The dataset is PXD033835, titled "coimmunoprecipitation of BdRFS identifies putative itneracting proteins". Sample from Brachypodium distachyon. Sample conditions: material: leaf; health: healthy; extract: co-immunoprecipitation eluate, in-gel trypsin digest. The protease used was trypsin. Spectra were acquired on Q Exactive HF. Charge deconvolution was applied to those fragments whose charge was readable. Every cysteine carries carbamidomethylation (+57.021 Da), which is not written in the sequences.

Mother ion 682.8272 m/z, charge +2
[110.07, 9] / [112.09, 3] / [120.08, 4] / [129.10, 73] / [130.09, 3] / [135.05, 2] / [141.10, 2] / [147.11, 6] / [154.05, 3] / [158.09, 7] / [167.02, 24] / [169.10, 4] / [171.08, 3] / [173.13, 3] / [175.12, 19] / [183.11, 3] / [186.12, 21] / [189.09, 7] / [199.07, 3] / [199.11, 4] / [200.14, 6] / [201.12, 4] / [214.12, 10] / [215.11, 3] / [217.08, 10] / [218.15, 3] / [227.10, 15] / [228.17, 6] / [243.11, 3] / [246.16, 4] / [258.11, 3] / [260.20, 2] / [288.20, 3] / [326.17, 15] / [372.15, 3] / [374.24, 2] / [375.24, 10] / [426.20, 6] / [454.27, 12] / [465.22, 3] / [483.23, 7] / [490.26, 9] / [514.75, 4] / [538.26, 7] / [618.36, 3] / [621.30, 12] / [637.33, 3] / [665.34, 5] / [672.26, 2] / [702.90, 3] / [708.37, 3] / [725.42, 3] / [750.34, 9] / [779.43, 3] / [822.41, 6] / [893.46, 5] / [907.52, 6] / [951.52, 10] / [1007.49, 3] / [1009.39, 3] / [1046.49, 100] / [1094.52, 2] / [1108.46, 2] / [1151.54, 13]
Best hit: NVGSNANAVYEAR (90%)
Modified residues: none; Elemental formula: C56H89N19O21; Monoisotopic mass: 1363.6480 Da; Precursor error: -6.0 ppm; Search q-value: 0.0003; From protein: Subtilisin-like protease (LOC100837181, I1IEK4); Residues: 694-706; Species: Brachypodium distachyon; Residues whose order the peaks leave open: N1-V2, N5-A6, Y10-E11
Matched peaks:
[110.07, 9] <n/a> / [112.09, 3] <Imm-R-NH3> / [120.08, 4] <n/a> / [129.10, 73] <n/a> / [130.09, 3] <n/a> / [135.05, 2] <n/a> / [141.10, 2] <n/a> / [147.11, 6] <n/a> / [154.05, 3] <n/a> / [158.09, 7] <y1-NH3> / [167.02, 24] <n/a> / [169.10, 4] <n/a> / [171.08, 3] <n/a> / [173.13, 3] <n/a> / [175.12, 19] <y1> / [183.11, 3] <n/a> / [186.12, 21] <a2> / [189.09, 7] <n/a> / [199.07, 3] <n/a> / [199.11, 4] <n/a> / [200.14, 6] <n/a> / [201.12, 4] <n/a> / [214.12, 10] <b2> / [215.11, 3] <n/a> / [217.08, 10] <n/a> / [218.15, 3] <n/a> / [227.10, 15] <n/a> / [228.17, 6] <n/a> / [243.11, 3] <n/a> / [246.16, 4] <y2> / [258.11, 3] <n/a> / [260.20, 2] <n/a> / [288.20, 3] <n/a> / [326.17, 15] <n/a> / [372.15, 3] <n/a> / [374.24, 2] <n/a> / [375.24, 10] <n/a> / [426.20, 6] <n/a> / [454.27, 12] <n/a> / [465.22, 3] <n/a> / [483.23, 7] <n/a> / [490.26, 9] <n/a> / [514.75, 4] <n/a> / [538.26, 7] <y4> / [618.36, 3] <n/a> / [621.30, 12] <n/a> / [637.33, 3] <y5> / [665.34, 5] <n/a> / [672.26, 2] <n/a> / [702.90, 3] <n/a> / [708.37, 3] <y6> / [725.42, 3] <n/a> / [750.34, 9] <n/a> / [779.43, 3] <n/a> / [822.41, 6] <y7> / [893.46, 5] <n/a> / [907.52, 6] <n/a> / [951.52, 10] <n/a> / [1007.49, 3] <y9> / [1009.39, 3] <n/a> / [1046.49, 100] <n/a> / [1094.52, 2] <y10> / [1108.46, 2] <n/a> / [1151.54, 13] <y11>